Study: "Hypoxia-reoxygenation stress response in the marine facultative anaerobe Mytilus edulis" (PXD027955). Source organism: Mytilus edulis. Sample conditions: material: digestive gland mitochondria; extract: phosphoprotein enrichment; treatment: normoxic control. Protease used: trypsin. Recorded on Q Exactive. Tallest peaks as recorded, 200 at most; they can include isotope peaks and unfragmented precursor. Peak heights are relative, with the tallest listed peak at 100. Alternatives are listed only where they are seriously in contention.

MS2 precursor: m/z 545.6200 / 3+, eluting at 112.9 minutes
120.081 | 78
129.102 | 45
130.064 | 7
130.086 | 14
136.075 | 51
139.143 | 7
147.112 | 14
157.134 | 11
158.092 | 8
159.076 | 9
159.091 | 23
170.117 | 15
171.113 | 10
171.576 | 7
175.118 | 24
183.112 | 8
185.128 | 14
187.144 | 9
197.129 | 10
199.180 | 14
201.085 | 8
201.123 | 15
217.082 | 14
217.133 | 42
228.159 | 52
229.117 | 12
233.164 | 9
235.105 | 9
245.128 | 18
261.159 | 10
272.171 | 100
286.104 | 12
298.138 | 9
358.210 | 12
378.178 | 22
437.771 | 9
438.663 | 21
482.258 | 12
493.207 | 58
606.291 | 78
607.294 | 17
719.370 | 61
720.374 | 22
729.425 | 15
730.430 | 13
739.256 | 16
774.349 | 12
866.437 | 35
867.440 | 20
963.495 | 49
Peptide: IAASESLPFLIDC[Carbamidomethyl]AK - 99%
Chemical formula: C73H119N17O23S; Intensity explained: 60%; Backbone bonds with an ion: 8 of 14; Source protein: IPO5 (MEDL_68270, A0A8S3VRB9); Organism: Mytilus edulis; Precursor neutral mass: 1633.838 Da; Order taken from the database: I1-A2, A3-L7, C13-A14
Peaks accounted for: 606.29 (y5); 120.08 (Imm-F); 719.37 (y6); 493.21 (y4); 963.50 (y8); 129.10 (y1-H2O); 217.13 (internal PF-CO); 866.44 (y7); 378.18 (y3); 720.37 (y6 isotope); 867.44 (y7 isotope); 245.13 (internal PF); 607.29 (y5 isotope); 201.12 (y2-NH3); 217.08 (internal SE); 147.11 (y1); 185.13 (b2); 130.09 (y1-NH3); 482.26 (y8^2); 229.12 (internal ID); 358.21 (internal LPF); 157.13 (a2); 261.16 (internal FL); 159.08 (internal AS); 233.16 (internal FL-CO)